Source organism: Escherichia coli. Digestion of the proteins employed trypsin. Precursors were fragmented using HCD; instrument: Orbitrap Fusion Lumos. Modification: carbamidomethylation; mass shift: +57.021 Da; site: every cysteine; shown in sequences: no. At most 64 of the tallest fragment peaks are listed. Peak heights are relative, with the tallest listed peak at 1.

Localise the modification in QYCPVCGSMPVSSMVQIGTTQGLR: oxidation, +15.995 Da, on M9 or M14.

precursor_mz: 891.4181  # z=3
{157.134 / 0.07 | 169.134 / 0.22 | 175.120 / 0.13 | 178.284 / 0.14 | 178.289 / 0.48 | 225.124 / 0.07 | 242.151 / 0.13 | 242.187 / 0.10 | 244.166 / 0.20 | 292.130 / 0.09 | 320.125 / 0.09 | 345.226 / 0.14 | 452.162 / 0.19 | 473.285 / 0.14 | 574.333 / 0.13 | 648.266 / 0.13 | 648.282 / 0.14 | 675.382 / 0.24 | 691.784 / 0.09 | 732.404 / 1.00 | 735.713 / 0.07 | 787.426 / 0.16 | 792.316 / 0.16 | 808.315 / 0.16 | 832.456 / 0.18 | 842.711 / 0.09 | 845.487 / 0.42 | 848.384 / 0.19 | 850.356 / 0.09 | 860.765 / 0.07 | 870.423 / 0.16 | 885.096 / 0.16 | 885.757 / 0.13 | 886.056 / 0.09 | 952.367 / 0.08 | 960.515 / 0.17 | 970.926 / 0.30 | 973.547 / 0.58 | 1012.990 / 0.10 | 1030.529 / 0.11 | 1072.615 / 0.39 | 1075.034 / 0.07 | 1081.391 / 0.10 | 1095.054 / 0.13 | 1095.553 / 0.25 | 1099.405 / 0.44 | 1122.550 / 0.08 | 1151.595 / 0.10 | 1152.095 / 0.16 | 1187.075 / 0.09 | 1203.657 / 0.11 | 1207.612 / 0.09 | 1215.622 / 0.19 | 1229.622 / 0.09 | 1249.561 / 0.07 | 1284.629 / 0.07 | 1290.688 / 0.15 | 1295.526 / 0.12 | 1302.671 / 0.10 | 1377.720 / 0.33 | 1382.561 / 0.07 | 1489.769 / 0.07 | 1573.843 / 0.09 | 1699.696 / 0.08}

Answer: M9 (QYCPVCGSM[Oxidation]PVSSMVQIGTTQGLR). ion(s): y15 2+ at 787.426, b9 at 1099.405 and y13 at 1377.720 | fits: M9 | does not fit: M14.

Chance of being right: 99%
Assignments:
y1 175.120
y3 345.226
y4 473.285
y5 574.333
y6 675.382
y7 732.404
y8 845.487
y9 973.547
y10 1072.615
y11 1203.657
y12 1290.688
y13 1377.720
y15 1573.843
y15 2+ 787.426
y19 2+ 1012.990
b2 292.130
b3 452.162
b5 648.282
b6 808.315
b8 952.367
b9 1099.405
b11 1295.526
b12 1382.561
b15 1699.696
b9-H2O 1081.391
internal QI 242.151